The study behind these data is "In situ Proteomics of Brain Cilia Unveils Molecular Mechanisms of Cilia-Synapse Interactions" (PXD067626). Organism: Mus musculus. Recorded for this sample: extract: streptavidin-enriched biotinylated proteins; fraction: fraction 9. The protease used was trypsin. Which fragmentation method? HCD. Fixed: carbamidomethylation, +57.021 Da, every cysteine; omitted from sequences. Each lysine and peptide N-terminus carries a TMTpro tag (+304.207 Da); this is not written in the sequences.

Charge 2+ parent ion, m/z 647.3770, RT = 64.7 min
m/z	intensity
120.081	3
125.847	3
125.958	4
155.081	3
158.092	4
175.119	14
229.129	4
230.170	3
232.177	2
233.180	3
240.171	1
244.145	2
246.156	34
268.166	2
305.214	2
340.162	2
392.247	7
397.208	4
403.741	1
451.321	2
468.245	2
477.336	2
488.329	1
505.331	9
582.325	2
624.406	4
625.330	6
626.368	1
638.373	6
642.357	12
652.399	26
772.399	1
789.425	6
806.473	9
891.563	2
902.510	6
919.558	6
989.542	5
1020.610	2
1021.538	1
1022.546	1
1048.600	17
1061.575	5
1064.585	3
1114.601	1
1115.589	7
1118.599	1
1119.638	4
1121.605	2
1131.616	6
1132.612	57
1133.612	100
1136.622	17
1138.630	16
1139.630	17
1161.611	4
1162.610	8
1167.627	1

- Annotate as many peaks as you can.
  175.119 -> y1, 246.156 -> y2, 642.357 -> y6, 789.425 -> y7, 902.510 -> y8, 392.247 -> b1, 505.331 -> b2, 652.399 -> b3, 806.473 -> b5, 919.558 -> b6, 1048.600 -> b7, 1119.638 -> b8, 158.092 -> y1-NH3, 229.129 -> y2-NH3, 625.330 -> y6-NH3, 772.399 -> y7-NH3, 477.336 -> a2, 624.406 -> a3, 891.563 -> a6, 1020.610 -> a7, 638.373 -> prec-H2O++, 268.166 -> internal PGL, 397.208 -> internal PGLE, 468.245 -> internal PGLEA, 120.081 -> imm. F, 305.214 -> intact tag

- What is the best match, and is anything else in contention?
  SLFPGLEAR
Assignment confidence: 0.99
Other possibilities: n/a

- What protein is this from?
  Sacsin (Sacs, Q9JLC8), residues 701 to 709.

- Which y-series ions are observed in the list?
  y1, y2, y6, y7 and y8.

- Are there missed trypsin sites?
  No missed cleavages.